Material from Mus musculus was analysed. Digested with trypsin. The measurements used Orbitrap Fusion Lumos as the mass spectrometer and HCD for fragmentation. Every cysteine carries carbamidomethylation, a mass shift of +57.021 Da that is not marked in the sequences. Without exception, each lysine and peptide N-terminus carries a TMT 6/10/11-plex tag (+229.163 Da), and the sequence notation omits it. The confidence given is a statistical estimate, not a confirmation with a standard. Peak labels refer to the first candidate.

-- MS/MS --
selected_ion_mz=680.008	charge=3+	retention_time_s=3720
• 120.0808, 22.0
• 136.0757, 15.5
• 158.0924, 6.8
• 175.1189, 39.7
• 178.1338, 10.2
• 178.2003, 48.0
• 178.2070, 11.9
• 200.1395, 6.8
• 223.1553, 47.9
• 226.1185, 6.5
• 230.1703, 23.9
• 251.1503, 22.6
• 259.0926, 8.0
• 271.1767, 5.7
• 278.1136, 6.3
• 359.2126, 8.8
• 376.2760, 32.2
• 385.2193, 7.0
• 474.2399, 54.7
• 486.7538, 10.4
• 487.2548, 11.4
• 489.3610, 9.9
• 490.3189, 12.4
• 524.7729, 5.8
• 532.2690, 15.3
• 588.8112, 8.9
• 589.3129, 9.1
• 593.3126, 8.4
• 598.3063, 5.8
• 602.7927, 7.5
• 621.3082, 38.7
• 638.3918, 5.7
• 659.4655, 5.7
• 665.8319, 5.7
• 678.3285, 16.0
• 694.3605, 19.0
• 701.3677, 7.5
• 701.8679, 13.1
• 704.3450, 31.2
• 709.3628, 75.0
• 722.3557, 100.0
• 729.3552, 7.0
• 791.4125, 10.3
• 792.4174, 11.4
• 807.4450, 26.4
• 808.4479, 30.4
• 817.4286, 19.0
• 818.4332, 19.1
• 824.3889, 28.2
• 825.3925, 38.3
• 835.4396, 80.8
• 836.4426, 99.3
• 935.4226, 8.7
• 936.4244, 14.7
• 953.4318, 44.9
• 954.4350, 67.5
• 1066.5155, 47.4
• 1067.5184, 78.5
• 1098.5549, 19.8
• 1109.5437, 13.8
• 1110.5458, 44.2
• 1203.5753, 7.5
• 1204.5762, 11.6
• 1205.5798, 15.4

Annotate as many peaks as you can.
120.08 [imm. F] | 136.08 [imm. Y] | 158.09 [y1-NH3] | 175.12 [y1] | 223.16 [internal LH-CO] | 230.17 [tag ion] | 251.15 [internal LH] | 271.18 [y2-NH3] | 278.11 [internal YN] | 359.21 [b1] | 385.22 [y3-NH3] | 474.24 [b2] | 486.75 [b6++] | 487.25 [b6++ isotope] | 593.31 [a3] | 621.31 [b3] | 694.36 [a4] | 704.35 [b4-H2O] | 709.36 [y6] | 722.36 [b4] | 807.45 [a5] | 817.43 [b5-H2O] | 818.43 [b5-H2O isotope] | 824.39 [y7] | 835.44 [b5] | 935.42 [y8-H2O] | 953.43 [y8] | 1066.52 [y9] | 1203.58 [y10]

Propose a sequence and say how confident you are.
EDFTLHLEDGSYNIR
Confidence in the match: 99%

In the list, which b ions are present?
b1, b2, b3, b4, b5 and b6.

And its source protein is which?
Cytochrome P450 7A1 (Cyp7a1, Q64505), residues 368 to 382.

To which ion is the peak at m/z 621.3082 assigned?
What appears at m/z 621.3082 is b3, namely the first 3 residues (EDF), charge 1+.